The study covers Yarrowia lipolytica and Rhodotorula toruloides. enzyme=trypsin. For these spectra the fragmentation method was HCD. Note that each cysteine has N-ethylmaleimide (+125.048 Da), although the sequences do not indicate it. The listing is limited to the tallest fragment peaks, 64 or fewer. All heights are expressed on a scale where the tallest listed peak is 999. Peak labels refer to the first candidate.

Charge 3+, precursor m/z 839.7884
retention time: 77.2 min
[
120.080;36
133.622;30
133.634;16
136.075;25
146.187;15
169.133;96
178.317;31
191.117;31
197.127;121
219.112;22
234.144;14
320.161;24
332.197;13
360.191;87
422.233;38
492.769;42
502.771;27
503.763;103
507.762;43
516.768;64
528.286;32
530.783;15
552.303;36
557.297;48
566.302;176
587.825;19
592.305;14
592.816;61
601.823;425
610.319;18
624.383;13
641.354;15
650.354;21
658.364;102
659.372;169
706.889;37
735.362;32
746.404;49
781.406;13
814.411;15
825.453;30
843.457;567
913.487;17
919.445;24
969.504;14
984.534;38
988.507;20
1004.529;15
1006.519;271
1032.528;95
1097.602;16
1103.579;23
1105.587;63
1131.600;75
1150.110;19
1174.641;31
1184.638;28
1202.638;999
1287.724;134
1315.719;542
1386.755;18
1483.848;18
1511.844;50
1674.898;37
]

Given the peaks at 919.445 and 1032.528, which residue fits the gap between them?
A residue mass of 113.084, that of leucine or isoleucine (L/I), matches the observed gap of 113.083.

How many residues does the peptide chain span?
It has 24 residues.

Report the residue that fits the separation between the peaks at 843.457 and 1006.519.
A gap of 163.062 fits tyrosine (Y), residue mass 163.063.

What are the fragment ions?
234.144 -> y2; 659.372 -> y7; 746.404 -> y8; 843.457 -> y9; 422.233 -> y9++; 1006.519 -> y10; 503.763 -> y10++; 1105.587 -> y11; 1386.755 -> y14; 219.112 -> b2; 320.161 -> b3; 735.362 -> b6; 919.445 -> b8; 1032.528 -> b9; 516.768 -> b9++; 1131.600 -> b10; 566.302 -> b10++; 1202.638 -> b11; 601.823 -> b11++; 1315.719 -> b12; 658.364 -> b12++; 706.889 -> b13++; 1511.844 -> b14; 1674.898 -> b15; 641.354 -> y7-H2O; 825.453 -> y9-H2O; 988.507 -> y10-H2O; 814.411 -> b7-H2O; 507.762 -> b9-H2O++; 557.297 -> b10-H2O++; 592.816 -> b11-H2O++; 191.117 -> a2; 1004.529 -> a9; 1174.641 -> a11; 1287.724 -> a12; 1483.848 -> a14; 169.133 -> int(PV-CO); 197.127 -> int(PV); 360.191 -> int(PVY); 120.080 -> imm. F; 136.075 -> imm. Y

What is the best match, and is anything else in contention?
AFTMQRPSIVALPVYPSPGGTLSK (high, 99%)

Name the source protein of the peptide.
Proteophosphoglycan ppg4 (Rt10032_c26g6813, A0A511KSC0, Rhodotorula toruloides), residues 535 to 558 (other genes whose proteins hold it: 2).

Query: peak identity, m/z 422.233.
m/z 422.233 is due to y9++, that is, the last 9 residues (PSPGGTLSK), charge 2+.

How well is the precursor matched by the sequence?
theoretical_mz=839.7893; error=-1.1 ppm.

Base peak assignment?
The signal at m/z 1202.638 corresponds to b11, namely the first 11 residues (AFTMQRPSIVA), charge 1+.